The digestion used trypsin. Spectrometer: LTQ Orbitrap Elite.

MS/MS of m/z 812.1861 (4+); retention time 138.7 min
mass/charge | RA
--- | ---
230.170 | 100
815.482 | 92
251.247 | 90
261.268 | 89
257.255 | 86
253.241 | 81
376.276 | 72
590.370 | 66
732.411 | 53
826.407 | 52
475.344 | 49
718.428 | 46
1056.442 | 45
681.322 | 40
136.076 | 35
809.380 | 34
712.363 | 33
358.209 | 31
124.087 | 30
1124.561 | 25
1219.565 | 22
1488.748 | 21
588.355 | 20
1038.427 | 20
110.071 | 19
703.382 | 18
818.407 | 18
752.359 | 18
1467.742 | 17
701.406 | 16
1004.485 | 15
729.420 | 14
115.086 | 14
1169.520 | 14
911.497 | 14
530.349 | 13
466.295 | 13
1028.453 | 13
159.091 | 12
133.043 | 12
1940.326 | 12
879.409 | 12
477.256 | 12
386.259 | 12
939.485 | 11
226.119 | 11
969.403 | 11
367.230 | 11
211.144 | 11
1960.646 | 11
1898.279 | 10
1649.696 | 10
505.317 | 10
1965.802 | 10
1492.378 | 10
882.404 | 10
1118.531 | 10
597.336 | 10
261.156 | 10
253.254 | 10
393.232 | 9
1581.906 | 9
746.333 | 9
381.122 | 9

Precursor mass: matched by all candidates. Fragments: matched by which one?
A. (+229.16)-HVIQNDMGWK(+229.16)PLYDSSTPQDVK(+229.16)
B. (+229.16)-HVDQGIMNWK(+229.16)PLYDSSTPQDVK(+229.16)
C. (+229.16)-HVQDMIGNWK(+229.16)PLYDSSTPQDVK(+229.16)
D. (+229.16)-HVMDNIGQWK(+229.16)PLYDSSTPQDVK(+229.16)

D, namely (+229.16)-HVMDNIGQWK(+229.16)PLYDSSTPQDVK(+229.16). b and y ions matched in the spectrum: 8 for A, 8 for B, 9 for C and 12 for D.

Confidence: confident
Fragment ions: 230.170 is intact tag, 815.482 is y5, 376.276 is y1, 590.370 is y3, 826.407 is b5, 475.344 is y2, 718.428 is y4, 136.076 is imm. Y, 809.380 is b5-NH3, 712.363 is b4, 1124.561 is b8, 110.071 is imm. H, 701.406 is y4-NH3, 729.420 is internal GQWK(+229.16), 911.497 is a6, 466.295 is b2, 159.091 is imm. W, 939.485 is b6, 367.230 is b1, 597.336 is b3